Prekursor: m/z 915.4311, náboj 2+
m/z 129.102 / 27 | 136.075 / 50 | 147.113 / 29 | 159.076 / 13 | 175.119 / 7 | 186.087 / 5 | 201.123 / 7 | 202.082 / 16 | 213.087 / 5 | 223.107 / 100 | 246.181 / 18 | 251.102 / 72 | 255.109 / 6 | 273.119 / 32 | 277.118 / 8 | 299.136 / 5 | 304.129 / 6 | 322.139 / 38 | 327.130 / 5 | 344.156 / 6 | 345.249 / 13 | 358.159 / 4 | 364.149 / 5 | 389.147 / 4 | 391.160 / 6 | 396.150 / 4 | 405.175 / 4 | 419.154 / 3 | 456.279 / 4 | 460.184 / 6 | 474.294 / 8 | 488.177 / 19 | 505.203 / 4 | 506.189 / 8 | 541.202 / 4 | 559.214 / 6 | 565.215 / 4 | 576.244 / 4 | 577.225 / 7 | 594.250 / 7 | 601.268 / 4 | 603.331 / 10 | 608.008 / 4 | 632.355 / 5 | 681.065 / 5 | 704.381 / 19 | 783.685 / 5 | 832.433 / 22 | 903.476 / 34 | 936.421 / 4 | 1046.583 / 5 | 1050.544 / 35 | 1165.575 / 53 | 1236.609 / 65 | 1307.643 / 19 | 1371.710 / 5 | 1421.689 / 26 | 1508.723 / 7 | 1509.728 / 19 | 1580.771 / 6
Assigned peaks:
223.11 a2
251.10 b2
1236.61 y11
1165.58 y10
136.08 imm. Y
322.14 b3
1050.54 y9
903.48 y8
273.12 internal-ASN
147.11 y1
129.10 y1-H2O
1421.69 y13
832.43 y7
704.38 y6
1307.64 y12
246.18 y2
202.08 internal-SN
345.25 y3
159.08 internal-AS
603.33 y5
506.19 b5-NH3
474.29 y4
594.25 b6
1508.72 y14
577.23 b6-NH3
391.16 b4-H2O
344.16 internal-ASNA
255.11 internal-ASN-H2O
304.13 b3-H2O
186.09 internal-NA
576.24 b6-H2O
358.16 internal-EEV
505.20 b5-H2O
456.28 y4-H2O
405.18 internal-AADF
Best match: SYASNAADFAQTEEVVK, probability 99%
Calculated mass: 1828.8479 Da
Bonds covered: 15 of 16
Precursor neutral mass: 1828.848 Da

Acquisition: Enzyme: trypsin. Acquisition was done on Q Exactive HF.